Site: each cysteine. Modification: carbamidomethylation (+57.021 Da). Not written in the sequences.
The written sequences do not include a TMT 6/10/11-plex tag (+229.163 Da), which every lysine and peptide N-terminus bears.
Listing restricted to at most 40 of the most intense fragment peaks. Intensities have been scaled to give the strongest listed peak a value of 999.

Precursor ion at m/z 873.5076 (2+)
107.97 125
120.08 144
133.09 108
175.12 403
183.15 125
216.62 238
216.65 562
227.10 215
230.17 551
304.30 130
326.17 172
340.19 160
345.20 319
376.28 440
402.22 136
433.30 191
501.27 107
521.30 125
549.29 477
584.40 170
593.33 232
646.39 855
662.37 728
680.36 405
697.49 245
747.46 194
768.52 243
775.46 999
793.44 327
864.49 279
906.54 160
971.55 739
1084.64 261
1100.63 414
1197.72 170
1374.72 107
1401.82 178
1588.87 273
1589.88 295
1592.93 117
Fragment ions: [(175.12, "y1"), (646.39, "y6"), (971.55, "y9"), (1084.64, "y10"), (1197.72, "y11"), (1401.82, "y13"), (345.20, "b1"), (402.22, "b2"), (549.29, "b3"), (662.37, "b4"), (775.46, "b5"), (1100.63, "b8"), (521.30, "a3"), (747.46, "a5"), (326.17, "internal PID"), (120.08, "immonium F"), (230.17, "intact tag")]
Proposed sequence: DGFLLPIDLSSLAR, very high, 99%
PTMs: only the fixed ones
Error: +4.6 ppm
Share of listed intensity explained: 57%
Bonds covered: 7 of 13
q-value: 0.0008
Protein: MIF4G domain-containing protein (Mif4gd, Q6AXU7)
Protein positions: 179-192
Precursor neutral mass: 1745.001 Da
Order not fixed by the main ion series: P6-D8, L9-A13

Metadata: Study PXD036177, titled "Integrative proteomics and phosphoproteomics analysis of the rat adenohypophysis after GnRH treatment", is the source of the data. Taxonomy: Rattus norvegicus. Conditions of this sample: material: adenohypophysis; multiplexed conditions: negative control and GnRH (gonadorelin) treated. Proteolysis was carried out with trypsin. Mass spectrometer Q Exactive HF, fragmentation HCD.